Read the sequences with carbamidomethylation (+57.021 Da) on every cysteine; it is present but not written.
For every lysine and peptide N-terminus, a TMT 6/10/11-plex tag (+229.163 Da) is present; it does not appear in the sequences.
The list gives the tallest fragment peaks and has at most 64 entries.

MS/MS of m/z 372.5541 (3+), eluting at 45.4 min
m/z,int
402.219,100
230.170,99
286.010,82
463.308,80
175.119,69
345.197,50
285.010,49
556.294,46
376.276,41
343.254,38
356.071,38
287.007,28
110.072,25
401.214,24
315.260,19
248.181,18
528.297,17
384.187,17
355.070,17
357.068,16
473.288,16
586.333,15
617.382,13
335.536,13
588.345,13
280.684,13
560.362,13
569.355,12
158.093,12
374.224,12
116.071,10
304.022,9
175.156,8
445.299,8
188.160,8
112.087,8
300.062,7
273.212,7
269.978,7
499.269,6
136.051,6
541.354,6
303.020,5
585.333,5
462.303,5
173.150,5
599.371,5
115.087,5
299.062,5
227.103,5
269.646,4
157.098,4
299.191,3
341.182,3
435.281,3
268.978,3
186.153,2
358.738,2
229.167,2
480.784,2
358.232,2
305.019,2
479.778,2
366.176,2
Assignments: 376.276 y1 | 463.308 y2 | 560.362 y3 | 280.684 y3 2+ | 617.382 y4 | 345.197 b1 | 402.219 b2 | 499.269 b3 | 556.294 b4 | 445.299 y2-H2O | 599.371 y4-H2O | 374.224 a2 | 528.297 a4 | 230.170 cleaved tag
Peptide call: N[Deamidated]GPGPSK (0.99)
Mods: deamidation on N1
Elemental formula: C43[13C]8H84N10[15N]2O15
Monoisotopic mass: 1114.6388 Da
Error: +1.5 ppm
Cleavages seen: 6 of 6
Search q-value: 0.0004
Source protein: Fibronectin (FN1, A0ABI7ZUC0)
Residues: 1671-1677
Observed mass: 1114.640 Da

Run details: The biological material was derived from Felis catus. Recorded for this sample: material: serum. Peptides were produced with trypsin as the protease. The experiment used Q Exactive as its mass spectrometer.